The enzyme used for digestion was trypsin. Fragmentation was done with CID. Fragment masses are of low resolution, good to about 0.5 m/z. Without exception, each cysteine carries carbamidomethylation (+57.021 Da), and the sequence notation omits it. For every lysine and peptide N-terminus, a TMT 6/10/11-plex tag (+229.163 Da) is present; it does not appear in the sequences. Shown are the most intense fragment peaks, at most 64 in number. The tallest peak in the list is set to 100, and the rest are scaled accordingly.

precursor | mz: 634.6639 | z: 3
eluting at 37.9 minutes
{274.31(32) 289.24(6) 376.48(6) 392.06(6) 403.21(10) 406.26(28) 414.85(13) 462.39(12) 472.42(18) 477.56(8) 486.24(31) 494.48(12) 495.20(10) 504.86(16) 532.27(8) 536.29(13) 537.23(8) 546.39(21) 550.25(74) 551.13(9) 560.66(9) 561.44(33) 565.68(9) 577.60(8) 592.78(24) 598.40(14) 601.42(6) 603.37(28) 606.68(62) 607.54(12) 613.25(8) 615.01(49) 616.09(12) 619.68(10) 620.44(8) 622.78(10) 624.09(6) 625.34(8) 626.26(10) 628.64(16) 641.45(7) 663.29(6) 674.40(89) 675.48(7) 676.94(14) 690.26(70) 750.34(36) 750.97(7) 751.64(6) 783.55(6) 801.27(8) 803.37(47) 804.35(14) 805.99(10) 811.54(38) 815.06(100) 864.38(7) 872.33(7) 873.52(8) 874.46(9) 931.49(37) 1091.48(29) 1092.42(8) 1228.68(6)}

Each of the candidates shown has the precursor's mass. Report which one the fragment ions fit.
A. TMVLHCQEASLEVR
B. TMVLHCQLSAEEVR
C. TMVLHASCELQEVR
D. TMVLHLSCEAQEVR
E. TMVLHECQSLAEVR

TMVLHCQLSAEEVR (B). Ion matches (b and y): 19 for A, 22 for B, 15 for C, 14 for D and 15 for E.

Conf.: secure, 99%
Labelled peaks:
- 274.31: y2+
- 403.21: y3+
- 406.26: b5++
- 462.39: b2+
- 486.24: b6++
- 532.27: y4+
- 546.39: y9++
- 550.25: b7++
- 561.44: b3+
- 603.37: y5+
- 606.68: b8++
- 615.01: y10++
- 628.64: prec-H2O+++
- 641.45: b9-H2O++
- 674.40: b4+
- 675.48: b4+ isotope
- 676.94: b10-H2O++
- 690.26: y6+
- 750.34: b11++
- 783.55: a5+
- 803.37: y7+
- 804.35: y7+ isotope
- 805.99: b12-H2O++
- 811.54: b5+
- 815.06: b12++
- 864.38: b13++
- 931.49: y8+
- 1091.48: y9+
- 1092.42: y9+ isotope
- 1228.68: y10+